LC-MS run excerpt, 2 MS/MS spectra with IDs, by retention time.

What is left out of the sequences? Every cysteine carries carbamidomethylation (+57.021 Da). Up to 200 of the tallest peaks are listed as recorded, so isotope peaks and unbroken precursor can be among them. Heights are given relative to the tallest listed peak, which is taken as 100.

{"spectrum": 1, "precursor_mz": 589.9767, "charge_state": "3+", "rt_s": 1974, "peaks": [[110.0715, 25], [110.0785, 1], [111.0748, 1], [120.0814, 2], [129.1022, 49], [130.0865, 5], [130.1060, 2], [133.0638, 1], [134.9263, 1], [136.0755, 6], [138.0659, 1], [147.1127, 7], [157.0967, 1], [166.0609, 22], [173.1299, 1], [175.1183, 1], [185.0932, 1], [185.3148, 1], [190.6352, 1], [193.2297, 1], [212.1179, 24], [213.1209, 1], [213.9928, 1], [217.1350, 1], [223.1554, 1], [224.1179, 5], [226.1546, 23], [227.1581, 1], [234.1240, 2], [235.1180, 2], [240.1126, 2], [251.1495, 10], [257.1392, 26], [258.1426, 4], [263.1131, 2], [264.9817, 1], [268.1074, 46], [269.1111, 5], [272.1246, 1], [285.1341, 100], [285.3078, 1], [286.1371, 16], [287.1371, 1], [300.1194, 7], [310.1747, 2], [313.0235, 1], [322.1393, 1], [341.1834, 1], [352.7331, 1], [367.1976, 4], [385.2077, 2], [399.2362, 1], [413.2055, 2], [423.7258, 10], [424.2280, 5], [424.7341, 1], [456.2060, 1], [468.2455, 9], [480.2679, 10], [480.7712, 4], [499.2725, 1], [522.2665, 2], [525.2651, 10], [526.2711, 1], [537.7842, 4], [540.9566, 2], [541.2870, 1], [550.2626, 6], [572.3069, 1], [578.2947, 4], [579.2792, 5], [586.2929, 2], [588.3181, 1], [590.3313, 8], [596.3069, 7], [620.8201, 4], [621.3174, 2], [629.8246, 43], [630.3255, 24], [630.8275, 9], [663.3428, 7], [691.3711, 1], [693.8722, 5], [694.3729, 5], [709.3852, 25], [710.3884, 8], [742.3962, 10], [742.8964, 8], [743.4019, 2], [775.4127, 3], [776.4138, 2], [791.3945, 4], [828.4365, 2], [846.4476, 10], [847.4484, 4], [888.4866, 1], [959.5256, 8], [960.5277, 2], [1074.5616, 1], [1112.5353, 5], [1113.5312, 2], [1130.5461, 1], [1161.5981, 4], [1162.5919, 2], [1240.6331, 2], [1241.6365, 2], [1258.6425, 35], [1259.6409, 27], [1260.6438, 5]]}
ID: FHPKPSDLHLQTGYK
Estimated confidence: very strong
Chemical formula: C82H122N22O22
Mass error: -1.2 ppm
Source protein: DNA-directed RNA polymerase II subunit RPB1 (POLR2A, P24928)
Residues the ladder does not order: none
Annotated peaks: 110.0715 [imm. H], 111.0748 [imm. H 13C], 120.0814 [imm. F], 129.1022 [y(1)-H2O], 130.0865 [y(1)-NH3], 130.1060 [y(1)-H2O 13C], 136.0755 [imm. Y], 147.1127 [y(1)], 157.0967 [int(PS-CO)], 185.0932 [int(PS)], 223.1554 [int(LH-CO)], 226.1546 [int(PK)], 227.1581 [int(PK) 13C], 235.1180 [int(HP)], 251.1495 [int(LH)], 257.1392 [a(2)], 258.1426 [a(2) 13C], 285.1341 [b(2)], 286.1371 [b(2) 13C], 287.1371 [int(QTG)], 300.1194 [int(PSD)], 310.1747 [y(2)], 322.1393 [int(TGY)], 367.1976 [y(3)], 413.2055 [int(PSDL)], 423.7258 [y(7)++], 424.2280 [y(7)++ 13C], 468.2455 [y(4)], 480.2679 [y(8)++], 480.7712 [y(8)++ 13C], 525.2651 [int(PKPSD)], 526.2711 [int(PKPSD) 13C], 537.7842 [y(9)++], 540.9566 [y(14)+++], 541.2870 [y(14)+++ 13C], 550.2626 [int(PSDLH)], 578.2947 [y(5)-H2O], 579.2792 [y(5)-NH3], 596.3069 [y(5)], 620.8201 [y(11)-H2O++], 621.3174 [y(11)-H2O++ 13C], 629.8246 [y(11)++], 630.3255 [y(11)++ 13C], 630.8275 [y(11)++ 13C2], 663.3428 [int(PSDLHL)], 691.3711 [y(6)-H2O], 693.8722 [y(12)++], 694.3729 [b(6)], 709.3852 [y(6)], 710.3884 [y(6) 13C], 742.3962 [y(13)++], 742.8964 [y(13)++ 13C], 743.4019 [y(13)++ 13C2], 791.3945 [b(7)-H2O], 828.4365 [y(7)-H2O], 846.4476 [y(7)], 847.4484 [y(7) 13C], 959.5256 [y(8)], 960.5277 [y(8) 13C], 1074.5616 [y(9)], 1161.5981 [y(10)], 1162.5919 [y(10) 13C], 1240.6331 [y(11)-H2O], 1241.6365 [y(11)-NH3], 1258.6425 [y(11)], 1259.6409 [y(11) 13C], 1260.6438 [y(11) 13C2]

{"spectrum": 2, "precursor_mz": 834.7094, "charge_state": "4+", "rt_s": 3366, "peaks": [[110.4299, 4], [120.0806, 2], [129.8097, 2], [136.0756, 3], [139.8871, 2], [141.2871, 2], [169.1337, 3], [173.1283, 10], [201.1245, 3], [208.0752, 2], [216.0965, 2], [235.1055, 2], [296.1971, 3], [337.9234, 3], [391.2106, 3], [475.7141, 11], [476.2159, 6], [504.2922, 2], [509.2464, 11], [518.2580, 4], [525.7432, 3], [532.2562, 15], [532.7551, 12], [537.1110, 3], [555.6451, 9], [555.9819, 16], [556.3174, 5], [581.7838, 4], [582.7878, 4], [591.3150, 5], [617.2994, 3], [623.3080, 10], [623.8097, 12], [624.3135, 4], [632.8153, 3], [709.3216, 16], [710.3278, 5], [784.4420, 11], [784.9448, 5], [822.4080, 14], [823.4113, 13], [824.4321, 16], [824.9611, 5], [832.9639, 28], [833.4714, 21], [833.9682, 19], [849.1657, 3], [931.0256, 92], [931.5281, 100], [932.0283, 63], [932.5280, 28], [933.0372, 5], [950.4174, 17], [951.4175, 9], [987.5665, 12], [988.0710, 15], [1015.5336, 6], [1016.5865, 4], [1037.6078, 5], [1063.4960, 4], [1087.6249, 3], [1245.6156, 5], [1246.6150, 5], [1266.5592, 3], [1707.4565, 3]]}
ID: YARPEWM[+15.9949]IVTVLPVPPLSVRPAVVMQGSAR
Estimated confidence: strong
Chemical formula: C152H247N41O39S2
Mass error: +1.2 ppm
Source protein: DNA-directed RNA polymerase II subunit RPB1 (POLR2A, P24928)
Residues the ladder does not order: Y1-A2, P4-E5, W6-M7, T10-V11, P13-V14, P16-R20, P21-M25, Q26-R30
Annotated peaks: 136.0756 [imm. Y], 173.1283 [int(VT-CO)], 201.1245 [int(VT)], 216.0965 [int(GSA)], 235.1055 [b(2)], 391.2106 [b(3)], 475.7141 [b(7)++], 476.2159 [b(7)++ 13C], 518.2580 [y(5)], 532.2562 [b(8)++], 532.7551 [b(8)++ 13C], 555.6451 [y(16)+++], 555.9819 [y(16)+++ 13C], 556.3174 [y(16)+++ 13C2], 581.7838 [b(9)++], 617.2994 [b(5)], 623.3080 [b(10)-H2O++], 623.8097 [b(10)-NH3++], 624.3135 [b(10)-NH3++ 13C], 784.4420 [y(15)++], 784.9448 [y(15)++ 13C], 832.9639 [y(16)++], 833.4714 [y(16)++ 13C], 833.9682 [y(16)++ 13C2], 931.0256 [y(18)++], 931.5281 [y(18)++ 13C], 932.0283 [y(18)++ 13C2], 932.5280 [y(18)++ 13C3], 950.4174 [b(7)], 951.4175 [b(7) 13C], 987.5665 [y(19)++], 988.0710 [y(19)++ 13C], 1015.5336 [y(10)], 1063.4960 [b(8)], 1087.6249 [y(21)++], 1245.6156 [b(10)-H2O], 1246.6150 [b(10)-H2O 13C]

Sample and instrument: The origin of the sample is Homo sapiens. The enzyme used for digestion was trypsin. The fragments were produced by HCD.